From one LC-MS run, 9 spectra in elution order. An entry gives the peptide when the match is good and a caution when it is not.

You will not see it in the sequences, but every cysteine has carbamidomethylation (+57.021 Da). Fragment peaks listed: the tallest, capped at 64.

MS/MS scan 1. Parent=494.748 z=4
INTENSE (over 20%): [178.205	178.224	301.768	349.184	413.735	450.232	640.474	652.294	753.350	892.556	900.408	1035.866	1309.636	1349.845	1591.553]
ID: RQK(+114.04)QNLGHFTSDTSSR - probable
Formula: C80H130N30O29; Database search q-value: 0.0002
Identified fragments:
349.184	y3 +SSR
450.232	y4 +T
652.294	y6 +SD
900.408	y8 +FT

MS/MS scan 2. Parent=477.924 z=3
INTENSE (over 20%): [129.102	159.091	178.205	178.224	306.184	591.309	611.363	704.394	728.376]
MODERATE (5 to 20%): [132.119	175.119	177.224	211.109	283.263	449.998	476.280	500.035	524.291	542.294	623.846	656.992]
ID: KGNLEWLDK(+114.04)SK - probable
Formula: C63H102N18O20; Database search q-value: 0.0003
Identified fragments:
476.280	y3 +K(+114.04)SK
591.309	y4 +D
704.394	y5 +L
542.294	b5
728.376	b6 +W
129.102	y1-H2O
159.091	immonium W

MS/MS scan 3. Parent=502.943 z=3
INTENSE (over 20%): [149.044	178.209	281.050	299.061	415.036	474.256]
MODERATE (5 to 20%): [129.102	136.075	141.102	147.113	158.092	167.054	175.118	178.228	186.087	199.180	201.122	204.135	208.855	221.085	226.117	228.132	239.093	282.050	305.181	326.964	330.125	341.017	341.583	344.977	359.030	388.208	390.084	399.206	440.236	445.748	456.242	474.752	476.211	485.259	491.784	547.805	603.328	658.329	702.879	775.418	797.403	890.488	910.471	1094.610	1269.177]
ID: NAVQALIDK(+114.04)HQR - confident
Formula: C63H107N23O20; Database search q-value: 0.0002
Identified fragments:
175.118	y1 +R
440.236	y3 +HQ
797.403	y5 +DK(+114.04)
399.206	y5^2
910.471	y6 +I
1094.610	y8 +AL
547.805	y8^2
186.087	b2 +NA
603.328	y9-NH3^2
658.329	b11-NH3^2
158.092	a2

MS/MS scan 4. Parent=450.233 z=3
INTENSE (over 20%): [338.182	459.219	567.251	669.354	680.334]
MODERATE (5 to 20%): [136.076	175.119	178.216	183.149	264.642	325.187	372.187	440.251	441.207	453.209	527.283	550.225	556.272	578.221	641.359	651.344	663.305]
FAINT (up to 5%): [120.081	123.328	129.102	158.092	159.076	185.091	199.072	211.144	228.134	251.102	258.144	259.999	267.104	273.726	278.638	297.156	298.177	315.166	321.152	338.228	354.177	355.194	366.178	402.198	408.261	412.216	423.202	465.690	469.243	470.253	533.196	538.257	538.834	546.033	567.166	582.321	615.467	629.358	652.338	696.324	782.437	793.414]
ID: K(+114.04)ESPLLNDYR - confident
Formula: C58H93N17O20; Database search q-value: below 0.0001
Identified fragments:
175.119	y1 +R
338.182	y2 +Y
453.209	y3 +D
567.251	y4 +N
680.334	y5 +L
793.414	y6 +L
372.187	b2 +K(+114.04)E
459.219	b3 +S
556.272	b4 +P
278.638	b4^2
669.354	b5 +L
782.437	b6 +L
158.092	y1-NH3
321.152	y2-NH3
550.225	y4-NH3
663.305	y5-NH3
354.177	b2-H2O
441.207	b3-H2O
538.257	b4-H2O
651.344	b5-H2O
641.359	a5
183.149	PL-CO internal
185.091	SP internal
211.144	PL internal
228.134	LN internal
298.177	SPL internal
136.076	immonium Y

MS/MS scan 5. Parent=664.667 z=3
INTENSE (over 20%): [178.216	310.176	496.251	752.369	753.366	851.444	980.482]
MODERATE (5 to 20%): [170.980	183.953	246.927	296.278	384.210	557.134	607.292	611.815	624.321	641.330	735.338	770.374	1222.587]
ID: KTYFTEK(+114.04)EVQQWYK - confident
Formula: C93H134N22O27; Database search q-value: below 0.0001
Identified fragments:
310.176	y2 +YK
496.251	y3 +W
624.321	y4 +Q
752.369	y5 +Q
851.444	y6 +V
980.482	y7 +E
611.815	y8^2 +K(+114.04)
641.330	b5
770.374	b6 +E
607.292	y4-NH3
735.338	y5-NH3

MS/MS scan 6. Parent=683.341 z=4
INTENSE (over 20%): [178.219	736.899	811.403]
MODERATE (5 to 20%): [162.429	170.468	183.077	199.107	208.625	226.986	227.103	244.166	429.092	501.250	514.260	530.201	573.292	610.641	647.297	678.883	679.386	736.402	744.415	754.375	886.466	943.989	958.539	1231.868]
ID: AAK(+114.04)EAMEDGEIDGNKVTLDWAKPK - probable
Formula: C117H188N32O41S; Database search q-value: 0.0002
Identified fragments:
244.166	y2 +PK
744.415	y6
958.539	y8 +TL
678.883	y12^2
736.402	y13^2 +D
514.260	b4
679.386	y12^2 13C

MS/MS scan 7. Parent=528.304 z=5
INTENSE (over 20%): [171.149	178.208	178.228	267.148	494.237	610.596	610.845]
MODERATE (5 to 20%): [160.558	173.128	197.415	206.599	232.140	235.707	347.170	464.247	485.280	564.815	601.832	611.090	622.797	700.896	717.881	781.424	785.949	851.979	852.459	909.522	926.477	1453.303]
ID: VVPGNRVTIMGIYSIKKFGLTTSR - possible
Identified fragments:
464.247	y4
781.424	y7 +FGL
909.522	y8 +K
785.949	y14^2
700.896	b13^2
610.845	b12-NH3^2
171.149	a2

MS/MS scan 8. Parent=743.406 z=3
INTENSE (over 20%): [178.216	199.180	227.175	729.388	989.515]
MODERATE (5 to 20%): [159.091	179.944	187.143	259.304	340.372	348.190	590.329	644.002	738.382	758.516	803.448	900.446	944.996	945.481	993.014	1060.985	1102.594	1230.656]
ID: ILLGSEQGSLQLWNVK(+114.04)SNK - probable
Formula: C98H162N28O31; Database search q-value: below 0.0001
Identified fragments:
348.190	y3 +SNK
590.329	y4 +K(+114.04)
803.448	y6 +NV
989.515	y7 +W
1102.594	y8 +L
1230.656	y9 +Q
944.996	y16^2
227.175	b2 +IL
993.014	y17-NH3^2
199.180	a2
159.091	immonium W

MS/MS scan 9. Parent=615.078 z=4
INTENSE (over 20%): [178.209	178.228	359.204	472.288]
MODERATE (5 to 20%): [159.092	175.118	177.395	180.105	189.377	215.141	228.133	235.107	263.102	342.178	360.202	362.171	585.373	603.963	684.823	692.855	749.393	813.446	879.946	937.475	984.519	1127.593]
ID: FDVQLK(+114.04)DLEKWQNNLLPSR - possible / FDVQLKDLEK(+114.04)WQNNLLPSR - possible
Too few site-determining ions to place the modification firmly.
Identified fragments, assuming the first:
175.118	y1 +R
359.204	y3 +PS
180.105	y3^2
472.288	y4 +L
585.373	y5 +L
813.446	y7 +NN
1127.593	y9 +WQ
984.519	y15^2
263.102	b2 +FD
362.171	b3 +V
879.946	b13^2
342.178	y3-NH3
228.133	y4-NH3^2
235.107	a2
159.092	immonium W

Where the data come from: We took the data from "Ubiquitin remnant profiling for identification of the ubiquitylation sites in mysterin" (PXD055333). Derived from Homo sapiens. Experimental condition: strain: HEK293T; material: cells; genotype: mysterin ATPase mutant (K2426A/K2775A) overexpression; extract: K-ε-GG ubiquitin remnant peptide enrichment. The protease here was trypsin. The spectra come from Orbitrap Fusion Lumos, and fragmentation was by HCD.